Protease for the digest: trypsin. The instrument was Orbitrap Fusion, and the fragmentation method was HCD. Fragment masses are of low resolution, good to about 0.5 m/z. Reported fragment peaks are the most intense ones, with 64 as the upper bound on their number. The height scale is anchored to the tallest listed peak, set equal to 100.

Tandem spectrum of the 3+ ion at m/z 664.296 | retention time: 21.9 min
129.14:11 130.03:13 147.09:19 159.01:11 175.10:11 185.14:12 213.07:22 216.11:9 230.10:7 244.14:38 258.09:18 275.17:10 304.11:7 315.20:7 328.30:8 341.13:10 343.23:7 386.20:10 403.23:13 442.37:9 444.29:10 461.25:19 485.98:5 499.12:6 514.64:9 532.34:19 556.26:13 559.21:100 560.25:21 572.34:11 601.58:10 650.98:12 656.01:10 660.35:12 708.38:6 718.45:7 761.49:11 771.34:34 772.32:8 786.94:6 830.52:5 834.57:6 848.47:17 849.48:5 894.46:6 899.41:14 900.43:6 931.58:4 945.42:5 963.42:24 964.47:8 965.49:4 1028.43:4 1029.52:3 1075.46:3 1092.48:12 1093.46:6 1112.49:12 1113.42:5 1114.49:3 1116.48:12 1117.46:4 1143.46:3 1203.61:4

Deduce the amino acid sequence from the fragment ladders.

A precursor at m/z 664.296 with charge 3+ means a neutral mass of 1989.866 Da.

For the y series, read from the C-terminus and start from water plus a proton (19.018):
y1 147.09: +128.07 = K/Q
y2 275.17: +128.08 = K/Q
y3 461.25: +186.08 = W
y4 532.34: +71.09 = A
y5 660.35: +128.01 = K/Q
y6 761.49: +101.14 = T
y7 848.47: +86.98 = S
y8 963.42: +114.95 = D
y9 1092.48: +129.06 = E
Delta mass, final y ion to intact peptide (MH+): 898.39 = an unread stretch

b series, N-terminal residue first, counted from a proton (1.007):
b ion 343.23: +342.22 = a gap (could be R + W, in either order)
b ion 444.29: +101.06 = T
b ion 559.21: +114.92 = D
b ion 771.34: +212.13 = a gap (could be D + P, or L/I + V, in either order)
b ion 899.41: +128.07 = K/Q
b ion 1028.43: +129.02 = E
b ion 1143.46: +115.03 = D

What the steps support is <342.22>TD<212.13>(K/Q)EDST(K/Q)AW(K/Q)(K/Q); they leave the rest open.

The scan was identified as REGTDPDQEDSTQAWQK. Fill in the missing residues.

Gap 342.22 -> REG (342.165)
Gap 212.13 -> PD (212.080)
Total: 1989.866 Da calculated, 1989.866 Da from the precursor.

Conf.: 0.99
Peaks accounted for: a1+ or y1-H2O+ at 129.14 | y1-NH3+ at 130.03 | y1+ at 147.09 | W immonium at 159.01 | a2+ or y2-NH3+ at 258.09 | y2+ at 275.17 | a3+ at 315.20 | b3+ at 343.23 | b7++ at 386.20 | b4+ at 444.29 | y3+ at 461.25 | b9++ at 514.64 | y4+ at 532.34 | b5+ at 559.21 | b5+ iso1 at 560.25 | b10++ at 572.34 | y5+ at 660.35 | y6+ at 761.49 | b7+ at 771.34 | b7+ iso1 at 772.32 | y7+ at 848.47 | y7+ iso1 at 849.48 | b8+ at 899.41 | b8+ iso1 at 900.43 | y8-H2O+ at 945.42 | y8+ at 963.42 | y8+ iso1 at 964.47 | b9+ at 1028.43 | b9+ iso1 at 1029.52 | y9-NH3+ at 1075.46 | y9+ at 1092.48 | y9+ iso1 at 1093.46 | b10+ at 1143.46 | y10-NH3+ at 1203.61